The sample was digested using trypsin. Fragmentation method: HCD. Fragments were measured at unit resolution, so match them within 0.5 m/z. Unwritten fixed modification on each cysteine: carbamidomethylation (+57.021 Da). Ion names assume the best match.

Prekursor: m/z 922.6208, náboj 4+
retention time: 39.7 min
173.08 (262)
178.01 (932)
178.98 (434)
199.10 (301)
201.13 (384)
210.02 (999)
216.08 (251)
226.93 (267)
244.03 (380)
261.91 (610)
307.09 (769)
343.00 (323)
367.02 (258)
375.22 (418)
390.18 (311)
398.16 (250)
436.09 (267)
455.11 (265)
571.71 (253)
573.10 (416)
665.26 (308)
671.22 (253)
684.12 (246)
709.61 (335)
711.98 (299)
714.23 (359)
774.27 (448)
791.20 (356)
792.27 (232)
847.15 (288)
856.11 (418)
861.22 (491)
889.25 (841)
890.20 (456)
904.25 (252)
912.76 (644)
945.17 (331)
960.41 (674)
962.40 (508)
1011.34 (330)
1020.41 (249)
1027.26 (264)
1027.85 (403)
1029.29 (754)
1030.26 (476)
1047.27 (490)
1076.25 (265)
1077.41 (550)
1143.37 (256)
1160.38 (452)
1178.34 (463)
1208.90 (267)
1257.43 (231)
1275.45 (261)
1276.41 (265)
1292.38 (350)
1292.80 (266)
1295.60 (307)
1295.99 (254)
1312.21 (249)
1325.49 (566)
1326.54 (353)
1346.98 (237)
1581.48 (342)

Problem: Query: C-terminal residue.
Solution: Lysine, symbol K.

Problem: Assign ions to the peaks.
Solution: y2 +CK 307.09, y3 +E 436.09, y4 +H 573.10, y6 +CQ 861.22, y7 +T 962.40, y8 +D 1077.41, y9 +T 1178.34, y10 +N 1292.38, y12 +CE 1581.48, y12++ 791.20, y14++ +NE 912.76, y16++ +DI 1027.26, y17++ +V 1076.25, b3 +KTC 390.18, b4++ +P 244.03, b8 889.25, b9 +A 960.41, b10 +S 1047.27, b11 +L 1160.38, b12 +D 1275.45, y5-NH3 684.12, b10-H2O 1029.29, b11-NH3 1143.37, b11-H2O++ 571.71, b12-H2O 1257.43, b8 iso1 890.20, b10-H2O iso1 1030.26

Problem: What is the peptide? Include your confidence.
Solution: KTCPEGSEASLDTCVDINECENTDTCQHECK
Reliability: 99%
Not ruled out: none

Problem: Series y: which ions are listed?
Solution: y2, y3, y4, y6, y7, y8, y9, y10, y12, y14, y16 and y17.

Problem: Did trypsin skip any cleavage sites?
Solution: The sequence shows 1: after K1.

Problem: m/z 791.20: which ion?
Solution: m/z 791.20 is assigned as y12++, that is, the last 12 residues (CENTDTCQHECK), charge 2+.